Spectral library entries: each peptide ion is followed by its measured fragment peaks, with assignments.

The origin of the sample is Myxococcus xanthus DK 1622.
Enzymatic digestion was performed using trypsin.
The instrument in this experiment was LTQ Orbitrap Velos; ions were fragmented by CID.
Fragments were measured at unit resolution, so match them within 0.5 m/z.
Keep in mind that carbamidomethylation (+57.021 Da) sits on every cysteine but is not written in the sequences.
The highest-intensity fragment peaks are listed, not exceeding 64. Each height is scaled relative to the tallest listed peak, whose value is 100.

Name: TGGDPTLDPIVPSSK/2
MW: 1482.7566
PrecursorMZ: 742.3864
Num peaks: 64
331.2 20 b4+
343.4 21
344.2 30
400.2 7
401.3 9
418.2 100 y4+
419.3 17 y4+ isotope
427.3 7
478.2 29 y9++
497.5 7
514.4 31
515.3 72
517.4 8
551.4 26
553.6 9
568.3 8
577.4 21 y11++
578.0 11
585.1 7
586.4 9
587.2 8
596.5 9
614.5 12
624.3 7 b7-H2O+
625.5 7
627.3 37
628.3 17
637.4 12
642.4 23 b7+
662.7 8
676.2 9
698.4 9
704.0 10
705.1 11
707.3 14
711.4 8
720.8 14
724.4 46
725.4 56
726.4 20
727.4 40 y7+
728.6 15
733.3 8 precursor-H2O++
757.5 15
767.4 17
768.5 7
842.4 16 y8+
843.5 9 y8+ isotope
937.5 22 y9-H2O+
938.7 11 y9-H2O+ isotope
956.7 8
958.7 15
967.5 10 b10+
968.7 7
1008.7 7
1048.7 13
1066.5 94 b11+
1067.5 52 b11+ isotope
1068.6 8
1095.6 8
1153.6 33 y11+
1154.6 18 y11+ isotope
1163.8 16
1164.8 9
Chance of being right: 0.99

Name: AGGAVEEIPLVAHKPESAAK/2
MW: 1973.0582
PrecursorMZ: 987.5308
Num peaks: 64
345.2 4
368.2 4
467.3 4 b6-H2O+
469.3 4
472.5 5
486.5 5
497.4 5
596.5 4
602.4 17 y6+
614.3 11 b7+
617.4 4
628.4 5
630.4 5
632.4 5
643.5 5
646.4 5
682.4 6
699.4 8 a8+
709.4 5 b8-H2O+
727.4 21 b8+
728.5 7 b8+ isotope
730.4 8 y7+
770.5 9
824.5 4 b9+
841.6 4
867.8 4
868.6 5
914.7 5
923.7 8 y18++
930.7 5
938.5 24 y9+
939.6 10 y9+ isotope
943.5 9
944.8 5
969.6 21
970.5 29
971.5 7
1037.7 6 y10+
1101.7 4
1102.7 4
1107.6 4 b12+
1163.6 12
1164.6 6
1214.8 4
1229.8 9
1230.8 5
1244.8 6 b13+
1245.8 4 b13+ isotope
1247.8 100 y12+
1248.8 54 y12+ isotope
1250.0 23
1262.6 6
1264.9 4
1333.7 9
1334.7 9
1360.8 9 y13+
1361.9 8 y13+ isotope
1372.9 14 b14+
1373.9 8 b14+ isotope
1404.7 14
1405.7 4
1489.9 5 y14+
1503.9 4
1619.2 5
Chance of being right: 0.99

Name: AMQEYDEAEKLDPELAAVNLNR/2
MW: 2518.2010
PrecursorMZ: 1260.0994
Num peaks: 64
516.4 4 y4+
517.5 3
527.2 4
570.4 5
574.4 10
615.6 3
654.3 4
686.4 4 y6+
687.5 7
757.5 6 y7+
792.4 3
868.6 3
870.6 7 y8+
913.6 18
933.6 22
938.6 3
972.7 5
983.5 4
999.7 4 y9+
1001.8 3
1029.7 6
1030.7 4
1060.7 15
1070.5 3
1079.8 6
1096.6 100 y10+
1097.6 58 y10+ isotope
1098.7 11
1113.5 4
1114.7 6
1142.8 6
1211.7 18 y11+
1212.8 9 y11+ isotope
1216.7 10
1224.9 6
1229.7 3
1242.9 17
1243.9 10
1290.8 6
1291.8 4
1297.9 4
1308.7 9 b11+
1324.8 16 y12+
1325.8 4 y12+ isotope
1368.9 5
1423.6 77 b12+
1424.7 46 b12+ isotope
1425.8 15
1452.9 11 y13+
1455.0 4
1581.9 5 y14+
1582.9 5 y14+ isotope
1649.6 5 b14+
1650.8 4
1653.0 4 y15+
1653.9 6
1655.0 6
1672.9 11
1674.0 5
1783.1 4
1834.9 3
1932.8 5
1976.0 5 a18+
1993.9 3
Chance of being right: 0.99

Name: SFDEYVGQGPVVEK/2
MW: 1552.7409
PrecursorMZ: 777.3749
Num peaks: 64
360.4 9
375.3 9 y3+
479.3 7 b4+
534.3 7
555.1 7
571.4 9 y5+
619.3 8
624.3 16 b5-H2O+
628.4 56 y6+
629.4 12 y6+ isotope
642.4 19 b5+
656.6 15
660.3 9
661.4 9
662.6 7
667.7 10
676.5 7
677.6 8
684.4 13
688.4 16
702.5 11
703.9 9
705.6 12
706.6 7
708.5 8
713.4 11 a6+
723.4 20 b6-H2O+
732.3 17
741.4 36 b6+
747.7 16
748.6 10
756.9 35
758.4 12
759.5 28
760.4 10
765.7 11
768.1 57 precursor-H2O++
796.5 7 y8-NH3+
813.5 100 y8+
814.5 19 y8+ isotope
817.5 24
818.5 14
831.5 7
878.4 7
908.5 9 b8-H2O+
912.6 37 y9+
913.6 10 y9+ isotope
926.5 19 b8+
975.8 7
983.5 9 b9+
1038.6 13
1059.7 6
1075.6 16 y10+
1076.6 10 y10+ isotope
1167.6 11
1168.5 7
1179.7 13 b11+
1212.8 12
1213.8 9
1278.7 19 b12+
1279.9 11 b12+ isotope
1292.8 8
1311.8 9
1407.8 11 b13+
Chance of being right: 0.99

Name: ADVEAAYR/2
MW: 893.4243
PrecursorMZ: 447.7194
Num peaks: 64
171.1 5
175.1 6 y1+
187.1 8 b2+
199.2 6
229.1 5
235.1 7
249.2 10
258.2 9 a3+
276.1 7
277.1 8
286.1 16 b3+
310.2 5
338.3 15 y2+
341.2 26
343.1 8
348.0 75
350.2 8
354.7 31 y6++
362.2 8
369.2 6
376.2 7
383.6 5
387.3 7
390.3 5
395.4 5
397.8 22
402.2 12
403.2 9
404.2 8
409.3 23 y3+
411.3 6
412.2 6
415.2 26 b4+
416.6 5
417.4 16
418.3 8
419.3 7
420.3 5
423.2 5
424.7 5
425.7 22
427.5 5
429.3 24
430.2 31
431.2 65
432.4 17
437.7 15
438.6 100 precursor-H2O++
480.3 47 y4+
486.3 12 b5+
518.5 6
557.3 10 b6+
609.4 50 y5+
616.3 6
617.4 18
618.4 5
681.4 7
683.4 10
694.5 20
695.4 11
697.4 5
708.4 31 y6+
709.4 10 y6+ isotope
720.4 5 b7+
Chance of being right: 0.99